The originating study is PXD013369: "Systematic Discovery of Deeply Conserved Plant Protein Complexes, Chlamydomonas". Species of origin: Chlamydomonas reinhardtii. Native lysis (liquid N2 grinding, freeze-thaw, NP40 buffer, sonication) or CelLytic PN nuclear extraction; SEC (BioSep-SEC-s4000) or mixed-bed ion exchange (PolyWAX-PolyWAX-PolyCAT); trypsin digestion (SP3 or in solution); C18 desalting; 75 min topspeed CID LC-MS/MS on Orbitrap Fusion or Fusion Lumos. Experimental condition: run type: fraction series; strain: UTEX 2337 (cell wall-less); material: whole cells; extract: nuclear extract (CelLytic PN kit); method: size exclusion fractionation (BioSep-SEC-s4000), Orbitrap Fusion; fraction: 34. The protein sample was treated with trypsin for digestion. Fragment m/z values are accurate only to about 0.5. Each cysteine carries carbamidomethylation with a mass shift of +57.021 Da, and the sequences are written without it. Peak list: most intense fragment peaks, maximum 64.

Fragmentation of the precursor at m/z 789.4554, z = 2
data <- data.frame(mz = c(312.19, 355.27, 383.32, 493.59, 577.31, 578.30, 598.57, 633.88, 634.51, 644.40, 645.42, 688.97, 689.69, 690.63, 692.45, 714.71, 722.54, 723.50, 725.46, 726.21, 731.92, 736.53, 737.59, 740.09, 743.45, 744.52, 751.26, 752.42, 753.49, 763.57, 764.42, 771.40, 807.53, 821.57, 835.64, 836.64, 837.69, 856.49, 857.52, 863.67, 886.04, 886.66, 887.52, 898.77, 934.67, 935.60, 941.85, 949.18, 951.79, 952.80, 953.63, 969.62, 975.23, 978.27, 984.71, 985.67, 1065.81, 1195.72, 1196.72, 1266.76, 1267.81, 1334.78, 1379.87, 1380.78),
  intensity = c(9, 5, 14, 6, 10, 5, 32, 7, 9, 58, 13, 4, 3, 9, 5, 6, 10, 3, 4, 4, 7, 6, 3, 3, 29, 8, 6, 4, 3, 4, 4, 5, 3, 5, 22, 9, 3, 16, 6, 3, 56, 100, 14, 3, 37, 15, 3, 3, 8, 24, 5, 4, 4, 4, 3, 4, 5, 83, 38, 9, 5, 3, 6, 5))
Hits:
#1 VVLAPELLVPSTDPK (99%)
Monoisotopic mass: 1576.9076 Da
Share of listed intensity explained: 57%
Bonds covered: 9 of 14
Protein's organism: Chlamydomonas reinhardtii
Measured neutral mass: 1576.896 Da
Stretches of unproven order: P5-E6, P10-D13, P14-K15
Marked peaks:
  312.19 b3
  355.27 a4
  383.32 b4
  598.57 y11++
  633.88 y12++
  644.40 y6
  645.42 y6 M+1
  690.63 y13++
  722.54 b7
  723.50 b7 M+1
  725.46 y7-H2O
  740.09 y14++
  743.45 y7
  744.52 y7 M+1
  835.64 b8
  836.64 b8 M+1
  856.49 y8
  857.52 y8 M+1
  934.67 b9
  935.60 b9 M+1
  969.62 y9
  1195.72 y11
  1196.72 y11 M+1
  1266.76 y12
  1267.81 y12 M+1
  1334.78 b13
  1379.87 y13
  1380.78 y13 M+1